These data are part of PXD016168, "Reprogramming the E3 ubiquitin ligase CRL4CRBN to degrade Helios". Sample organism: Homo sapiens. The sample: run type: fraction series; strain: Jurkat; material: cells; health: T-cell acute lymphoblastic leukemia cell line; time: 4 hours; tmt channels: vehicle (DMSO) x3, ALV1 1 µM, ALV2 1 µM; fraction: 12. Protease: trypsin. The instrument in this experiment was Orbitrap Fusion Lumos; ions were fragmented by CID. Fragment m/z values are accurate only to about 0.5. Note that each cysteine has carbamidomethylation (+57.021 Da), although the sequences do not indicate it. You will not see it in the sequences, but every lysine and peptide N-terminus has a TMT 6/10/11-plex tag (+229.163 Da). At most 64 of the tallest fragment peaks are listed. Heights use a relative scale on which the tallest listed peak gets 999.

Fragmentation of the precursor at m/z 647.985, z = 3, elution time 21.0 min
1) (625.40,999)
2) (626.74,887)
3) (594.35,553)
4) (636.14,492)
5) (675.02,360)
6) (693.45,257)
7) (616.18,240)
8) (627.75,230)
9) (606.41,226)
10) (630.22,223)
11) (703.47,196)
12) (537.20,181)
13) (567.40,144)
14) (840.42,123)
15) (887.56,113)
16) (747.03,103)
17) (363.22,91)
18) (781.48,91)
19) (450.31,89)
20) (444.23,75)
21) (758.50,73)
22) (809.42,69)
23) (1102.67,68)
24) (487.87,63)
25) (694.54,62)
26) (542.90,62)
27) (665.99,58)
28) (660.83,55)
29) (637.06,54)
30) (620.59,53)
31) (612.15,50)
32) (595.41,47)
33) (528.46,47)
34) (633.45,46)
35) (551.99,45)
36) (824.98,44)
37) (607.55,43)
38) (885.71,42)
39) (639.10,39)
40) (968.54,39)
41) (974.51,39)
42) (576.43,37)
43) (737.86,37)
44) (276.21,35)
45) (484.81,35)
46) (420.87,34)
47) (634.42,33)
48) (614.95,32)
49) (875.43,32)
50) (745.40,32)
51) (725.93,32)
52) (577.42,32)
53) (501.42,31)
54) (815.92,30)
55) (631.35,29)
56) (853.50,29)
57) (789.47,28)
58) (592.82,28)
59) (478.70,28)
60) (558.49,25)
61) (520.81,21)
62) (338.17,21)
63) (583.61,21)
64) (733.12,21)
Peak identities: y2 +TR 276.21 | y3 +S 363.22 | y4 +S 450.31 | y5 +S 537.20 | y6 +G 594.35 | y7 +V 693.45 | y8 +M[Oxidation] 840.42 | y8++ 420.87 | y9 +Q 968.54 | y9++ 484.81 | y10++ +S 528.46 | y11++ +E 592.82 | b5 758.50 | b6 +E 887.56 | b7 +S 974.51 | b8 +Q 1102.67 | b8++ 551.99 | b9++ +M[Oxidation] 625.40 | b10++ +V 675.02 | b11++ +G 703.47 | b12++ +S 747.03 | y6-H2O 576.43 | b13-H2O++ 781.48 | a3 501.42 | y6 iso1 595.41
Best match: IEGTQESQM[Oxidation]VGSSSTR (99%)
PTMs: oxidation on M9
Bond coverage: 10 of 15
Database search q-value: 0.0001
From protein: Inactive tyrosine-protein kinase PEAK1 (PEAK1, Q9H792)
Organism: Homo sapiens
Neutral mass: 1940.933 Da